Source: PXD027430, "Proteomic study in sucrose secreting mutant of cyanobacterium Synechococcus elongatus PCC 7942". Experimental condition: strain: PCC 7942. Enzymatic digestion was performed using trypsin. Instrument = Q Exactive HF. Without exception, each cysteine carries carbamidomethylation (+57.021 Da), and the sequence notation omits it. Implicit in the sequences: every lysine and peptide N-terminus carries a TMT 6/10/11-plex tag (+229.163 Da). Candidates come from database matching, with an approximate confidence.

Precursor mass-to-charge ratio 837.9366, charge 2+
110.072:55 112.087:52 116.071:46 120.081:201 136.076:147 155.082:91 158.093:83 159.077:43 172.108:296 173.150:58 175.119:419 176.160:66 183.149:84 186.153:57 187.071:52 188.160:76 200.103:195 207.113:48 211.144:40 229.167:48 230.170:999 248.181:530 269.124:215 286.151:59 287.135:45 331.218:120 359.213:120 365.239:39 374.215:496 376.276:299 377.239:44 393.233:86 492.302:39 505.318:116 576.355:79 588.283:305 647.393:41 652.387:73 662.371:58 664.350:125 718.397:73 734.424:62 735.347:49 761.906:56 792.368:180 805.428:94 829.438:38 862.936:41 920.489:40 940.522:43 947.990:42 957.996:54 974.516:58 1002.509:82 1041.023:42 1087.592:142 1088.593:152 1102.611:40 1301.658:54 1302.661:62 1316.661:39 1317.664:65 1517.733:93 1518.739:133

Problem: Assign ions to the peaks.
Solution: y1 at 175.119, y3 at 374.215, y9 at 940.522, y10 at 1087.592, y13 at 1316.661, b1 at 359.213, b4 at 588.283, b5 at 735.347, b6 at 792.368, b8 at 1002.509, b11 at 1301.658, y1-NH3 at 158.093, y2-NH3 at 286.151, a1 at 331.218, a8 at 974.516, R-NH3 immonium at 112.087, F immonium at 120.081, whole tag at 230.170, y10+i at 1088.593, b11+i at 1302.661

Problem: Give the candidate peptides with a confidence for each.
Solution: EGGDFGPILADAQR [near certain]